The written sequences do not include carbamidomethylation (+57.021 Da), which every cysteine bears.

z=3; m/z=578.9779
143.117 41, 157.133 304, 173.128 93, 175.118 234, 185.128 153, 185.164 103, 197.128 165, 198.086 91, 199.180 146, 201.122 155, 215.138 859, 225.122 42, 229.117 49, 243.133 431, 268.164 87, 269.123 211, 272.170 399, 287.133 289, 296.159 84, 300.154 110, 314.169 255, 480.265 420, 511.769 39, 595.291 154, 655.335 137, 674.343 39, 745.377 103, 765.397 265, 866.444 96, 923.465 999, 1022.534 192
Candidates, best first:
1) ELAIGGTAVGTGLN[Deamidated]AHPR (99%)
PTMs: deamidation on N14; Formula: C74H123N23O25; Theoretical neutral mass: 1733.9060 Da; Precursor mass error: +3.4 ppm; Explained intensity: 82%; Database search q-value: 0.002; Observed mass: 1733.912 Da; Order not fixed by the main ion series: E1-L2, I4-A8, G12-L13, A15-H16
Ions assigned:
143.117 41 = ?, 157.133 304 = internal-LA-CO, 173.128 93 = ?, 175.118 234 = y1, 185.128 153 = internal-LA, 185.164 103 = ?, 197.128 165 = ?, 198.086 91 = ?, 199.180 146 = ?, 201.122 155 = internal-LN[Deamidated]-CO, 215.138 859 = a2, 225.122 42 = b2-H2O, 229.117 49 = internal-LN[Deamidated], 243.133 431 = b2, 268.164 87 = ?, 269.123 211 = ?, 272.170 399 = y2, 287.133 289 = internal-GGTA, 296.159 84 = b3-H2O, 300.154 110 = internal-LN[Deamidated]A, 314.169 255 = b3, 480.265 420 = y4, 511.769 39 = y10²⁺, 595.291 154 = y5, 655.335 137 = ?, 674.343 39 = ?, 745.377 103 = ?, 765.397 265 = y7, 866.444 96 = y8, 923.465 999 = y9, 1022.534 192 = y10

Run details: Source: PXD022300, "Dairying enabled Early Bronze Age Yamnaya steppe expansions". The sample: organism: Homo sapiens; material: dental calculus (ancient). Proteolysis was carried out with trypsin. Instrument of acquisition: Q Exactive HF.